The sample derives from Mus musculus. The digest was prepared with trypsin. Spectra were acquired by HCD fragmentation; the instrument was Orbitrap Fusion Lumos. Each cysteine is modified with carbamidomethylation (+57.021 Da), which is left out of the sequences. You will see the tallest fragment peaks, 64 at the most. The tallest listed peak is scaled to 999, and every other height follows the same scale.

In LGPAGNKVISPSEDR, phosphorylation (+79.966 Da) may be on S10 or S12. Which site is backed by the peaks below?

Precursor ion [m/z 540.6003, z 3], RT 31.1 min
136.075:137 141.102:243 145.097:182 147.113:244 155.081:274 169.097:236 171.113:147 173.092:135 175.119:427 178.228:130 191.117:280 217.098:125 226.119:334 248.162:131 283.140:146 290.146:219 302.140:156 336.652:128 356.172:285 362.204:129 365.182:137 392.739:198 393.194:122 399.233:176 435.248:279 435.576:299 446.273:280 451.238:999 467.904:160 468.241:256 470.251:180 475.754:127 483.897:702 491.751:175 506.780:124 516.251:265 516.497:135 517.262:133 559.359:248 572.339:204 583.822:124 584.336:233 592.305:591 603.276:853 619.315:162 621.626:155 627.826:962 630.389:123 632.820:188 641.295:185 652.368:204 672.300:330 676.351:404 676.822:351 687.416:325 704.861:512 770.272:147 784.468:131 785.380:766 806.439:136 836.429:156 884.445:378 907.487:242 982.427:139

With the modification on S10 there is a fit to y5^2 at 302.140 and y5 at 603.276; with it on S12 there is not. S10 bears the modification, and the peptide is LGPAGNKVIS[Phospho]PSEDR.

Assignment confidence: near certain, 99%
What each peak is: 627.826 -> y12-98^2 | 603.276 -> y5 | 785.380 -> y7-98 | 483.897 -> y13^3 | 704.861 -> y14-98^2 | 175.119 -> y1 | 676.351 -> y13-98^2 | 884.445 -> y8-98 | 226.119 -> GPA internal | 672.300 -> y6-98 | 155.081 -> GP internal | 141.102 -> PA-28 internal | 169.097 -> PA internal | 290.146 -> y2 | 641.295 -> y11^2 | 399.233 -> GNKV internal | 302.140 -> y5^2 | 770.272 -> y6 | 171.113 -> b2 | 283.140 -> GPAG internal | 982.427 -> y8 | 336.652 -> y6-98^2 | 506.780 -> y9-98^2 | 393.194 -> y7-98^2